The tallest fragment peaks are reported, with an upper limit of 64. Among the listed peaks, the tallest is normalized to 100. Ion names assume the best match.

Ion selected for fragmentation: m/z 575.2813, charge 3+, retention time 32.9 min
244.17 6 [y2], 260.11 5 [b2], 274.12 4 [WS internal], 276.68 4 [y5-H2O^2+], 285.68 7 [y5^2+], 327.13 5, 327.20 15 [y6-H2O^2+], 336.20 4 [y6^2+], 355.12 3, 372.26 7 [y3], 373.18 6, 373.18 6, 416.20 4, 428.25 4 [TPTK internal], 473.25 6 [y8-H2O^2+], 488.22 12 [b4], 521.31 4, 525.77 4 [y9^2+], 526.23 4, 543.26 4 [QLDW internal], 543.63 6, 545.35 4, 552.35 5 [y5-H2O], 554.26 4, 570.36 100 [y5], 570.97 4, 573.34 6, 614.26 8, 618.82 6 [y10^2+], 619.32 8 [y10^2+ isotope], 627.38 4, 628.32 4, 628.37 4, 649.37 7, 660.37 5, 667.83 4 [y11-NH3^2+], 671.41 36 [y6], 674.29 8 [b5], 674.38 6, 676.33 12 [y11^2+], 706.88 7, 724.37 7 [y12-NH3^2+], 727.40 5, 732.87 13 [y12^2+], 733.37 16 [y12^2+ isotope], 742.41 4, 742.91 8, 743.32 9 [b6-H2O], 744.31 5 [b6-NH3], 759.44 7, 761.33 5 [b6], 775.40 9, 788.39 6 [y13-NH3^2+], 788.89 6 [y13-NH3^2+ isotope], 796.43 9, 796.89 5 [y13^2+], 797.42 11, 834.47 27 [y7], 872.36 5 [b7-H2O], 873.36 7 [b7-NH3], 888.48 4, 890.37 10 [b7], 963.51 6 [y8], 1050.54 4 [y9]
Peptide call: MQLDWSEYTPTKPK (confidence 99%)
Mods: none | Elemental formula: C78H118N18O24S | Intensity explained: 72% | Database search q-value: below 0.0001 | Precursor neutral mass: 1722.822 Da | Order not fixed by the main ion series: P10-T11, P13-K14

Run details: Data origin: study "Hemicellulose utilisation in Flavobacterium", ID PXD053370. This one is from Flavobacterium sp. F52. Sample conditions: material: whole cells; medium: minimal A medium with glucose. Enzymatic digestion was performed using trypsin. Measurements were performed with Orbitrap Fusion as the instrument.